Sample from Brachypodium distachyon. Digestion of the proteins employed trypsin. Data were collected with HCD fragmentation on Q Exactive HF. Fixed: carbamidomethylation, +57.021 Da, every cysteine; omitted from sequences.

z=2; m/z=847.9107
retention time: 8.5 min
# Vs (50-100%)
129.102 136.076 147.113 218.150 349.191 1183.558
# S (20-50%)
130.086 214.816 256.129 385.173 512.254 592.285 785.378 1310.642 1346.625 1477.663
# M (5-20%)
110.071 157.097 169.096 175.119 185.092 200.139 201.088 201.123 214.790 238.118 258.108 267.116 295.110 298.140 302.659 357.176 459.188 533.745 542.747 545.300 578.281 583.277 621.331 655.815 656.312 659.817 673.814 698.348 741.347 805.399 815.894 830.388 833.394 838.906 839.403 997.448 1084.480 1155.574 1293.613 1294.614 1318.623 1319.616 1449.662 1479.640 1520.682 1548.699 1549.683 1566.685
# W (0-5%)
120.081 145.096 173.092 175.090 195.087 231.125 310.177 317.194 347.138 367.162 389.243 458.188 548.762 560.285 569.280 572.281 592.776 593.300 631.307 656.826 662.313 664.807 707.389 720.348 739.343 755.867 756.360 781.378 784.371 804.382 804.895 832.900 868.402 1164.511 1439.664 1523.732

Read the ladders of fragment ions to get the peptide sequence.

From precursor m/z 847.9107 and charge 2+, the neutral mass comes to 1693.807 Da.

y ions in order from the C-terminus, measured from water plus a proton (19.018):
y1 147.113: +128.095 = K
y2 218.150: +71.037 = A
y3 349.191: +131.041 = M
y4 512.254: +163.063 = Y
y? 698.348: +186.094 = a gap, perhaps W, or S + V
y? 1310.642: +612.294 = a gap that this step does not resolve
MH+ - last y ion: 384.17 = a gap that this step does not resolve

b ladder as read from the N-terminus, with a proton (1.007) as the base:
b2 185.092: +184.085 = a gap, perhaps P + S
b3 256.129: +71.037 = A
b4 385.173: +129.044 = E
b6 583.277: +198.104 = a gap, perhaps P + T
b8 868.402: +285.125 = a gap, perhaps E + R
b9 997.448: +129.046 = E
b10 1084.480: +87.032 = S
b11 1183.558: +99.078 = V
b12 1346.625: +163.067 = Y
b13 1477.663: +131.038 = M
b14 1548.699: +71.036 = A
Step from the final b ion to the whole peptide (MH+ - H2O): 128.10 = K

Sequence with mass gaps: <gap 184.085>AE<gap 198.104><gap 285.125>ESVYMAK.

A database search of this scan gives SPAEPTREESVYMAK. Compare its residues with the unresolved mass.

Gap 184.085 -> SP (184.085)
Gap 198.104 -> PT (198.100)
Gap 285.125 -> RE (285.144)
The whole peptide comes to 1693.798 Da, against 1693.807 measured.

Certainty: very high, 99%
Fragment annotation: 129.102 y1-H2O | 130.086 y1-NH3 | 136.076 Y immonium | 147.113 y1 | 157.097 a2 | 169.096 internal PA | 173.092 internal AE-CO | 185.092 b2 | 200.139 y2-H2O | 201.088 internal AE | 201.123 y2-NH3 | 218.150 y2 | 238.118 b3-H2O | 256.129 b3 | 267.116 internal YM-CO | 295.110 internal YM | 298.140 internal PAE | 349.191 y3 | 357.176 a4 | 367.162 b4-H2O | 385.173 b4 | 512.254 y4 | 533.745 b10-H2O^2 | 542.747 b10^2 | 583.277 b6 | 592.285 b11^2 | 655.815 y11^2 | 656.312 y11^2 M+1 | 664.807 b12-H2O^2 | 673.814 b12^2 | 698.348 y6 | 720.348 y12^2 | 739.343 b13^2 | 755.867 y13^2 | 804.382 y14^2 | 838.906 parent-H2O^2 | 839.403 parent-NH3^2 | 868.402 b8 | 997.448 b9 | 1084.480 b10 | 1183.558 b11 | 1293.613 y11-NH3 | 1294.614 y11-NH3 M+1 | 1310.642 y11 | 1318.623 a12 | 1346.625 b12 | 1439.664 y12 | 1449.662 a13 | 1477.663 b13 | 1548.699 b14